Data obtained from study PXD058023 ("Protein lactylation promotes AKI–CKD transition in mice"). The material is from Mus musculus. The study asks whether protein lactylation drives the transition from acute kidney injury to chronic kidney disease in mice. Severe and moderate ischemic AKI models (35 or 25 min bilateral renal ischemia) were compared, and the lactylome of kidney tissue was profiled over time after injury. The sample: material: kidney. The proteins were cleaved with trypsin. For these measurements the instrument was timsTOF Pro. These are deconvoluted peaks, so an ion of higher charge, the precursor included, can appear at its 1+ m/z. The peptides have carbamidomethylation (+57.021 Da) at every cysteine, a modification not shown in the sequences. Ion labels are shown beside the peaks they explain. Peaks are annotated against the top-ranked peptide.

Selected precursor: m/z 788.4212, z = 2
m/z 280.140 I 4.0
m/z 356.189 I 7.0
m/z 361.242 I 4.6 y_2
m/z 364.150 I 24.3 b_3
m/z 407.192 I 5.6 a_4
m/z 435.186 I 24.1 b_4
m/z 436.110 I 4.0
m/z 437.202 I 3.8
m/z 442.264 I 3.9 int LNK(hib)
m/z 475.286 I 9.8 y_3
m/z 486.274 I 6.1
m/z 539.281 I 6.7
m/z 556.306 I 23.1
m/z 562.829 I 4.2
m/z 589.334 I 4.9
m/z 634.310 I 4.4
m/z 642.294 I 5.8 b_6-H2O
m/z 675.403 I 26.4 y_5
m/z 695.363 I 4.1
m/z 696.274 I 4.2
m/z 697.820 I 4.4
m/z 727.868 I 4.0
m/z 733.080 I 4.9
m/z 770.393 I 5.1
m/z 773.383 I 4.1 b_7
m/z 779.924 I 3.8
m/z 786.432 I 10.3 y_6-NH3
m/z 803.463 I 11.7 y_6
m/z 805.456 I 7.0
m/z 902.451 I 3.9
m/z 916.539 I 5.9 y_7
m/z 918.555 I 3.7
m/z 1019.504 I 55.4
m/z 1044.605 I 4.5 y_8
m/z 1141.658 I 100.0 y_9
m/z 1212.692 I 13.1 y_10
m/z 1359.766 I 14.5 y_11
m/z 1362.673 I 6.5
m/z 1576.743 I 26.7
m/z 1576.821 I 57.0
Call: TDFAPQLQSLNK(hib)K, fairly confident
Modifications: hydroxyisobutyrylation on K12 | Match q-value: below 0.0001 | Precursor neutral mass: 1574.828 Da